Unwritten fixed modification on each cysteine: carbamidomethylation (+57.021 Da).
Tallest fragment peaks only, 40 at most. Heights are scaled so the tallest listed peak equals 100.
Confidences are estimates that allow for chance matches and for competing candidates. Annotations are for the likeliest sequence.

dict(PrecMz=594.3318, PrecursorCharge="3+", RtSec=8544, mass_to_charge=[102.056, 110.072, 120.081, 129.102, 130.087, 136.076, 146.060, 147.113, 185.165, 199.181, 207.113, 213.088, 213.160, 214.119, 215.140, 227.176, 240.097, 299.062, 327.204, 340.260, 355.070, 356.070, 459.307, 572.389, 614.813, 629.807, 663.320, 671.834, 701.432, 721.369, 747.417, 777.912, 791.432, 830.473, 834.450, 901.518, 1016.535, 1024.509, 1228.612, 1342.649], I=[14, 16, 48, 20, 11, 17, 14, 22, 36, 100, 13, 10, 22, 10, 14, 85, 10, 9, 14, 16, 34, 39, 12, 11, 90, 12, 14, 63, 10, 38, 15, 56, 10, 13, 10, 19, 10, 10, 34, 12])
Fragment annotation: 147.113 (y1), 459.307 (y4), 572.389 (y5), 701.432 (y6), 830.473 (y7), 901.518 (y8), 1016.535 (y9), 1228.612 (y11), 614.813 (y11^2+), 671.834 (y12^2+), 721.369 (y13^2+), 777.912 (y14^2+), 834.450 (y15^2+), 227.176 (b2), 340.260 (b3), 129.102 (y1-H2O), 130.087 (y1-NH3), 663.320 (y12-NH3^2+), 199.181 (a2), 185.165 (int. LV-CO), 213.088 (int. PD), 213.160 (int. LV), 214.119 (int. VN), 327.204 (int. LVN), 102.056 (immonium E)
Candidate: ILLVNPDDAEELGRVK
Conf.: 99%
Mods: none | Elemental formula: C78H133N21O26 | Theoretical neutral mass: 1779.9731 Da | Matched intensity: 73% | Backbone bonds with an ion: 12 of 15 | Protein match: Probable D-lactate dehydrogenase, mitochondrial (LDHD, Q86WU2) | Position in protein: 430-445 | Organism: Homo sapiens | Neutral mass: 1779.974 Da

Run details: Material from Homo sapiens was analysed. The sample: method: Q Exactive, LC-MS/MS. How were the ions fragmented? By HCD.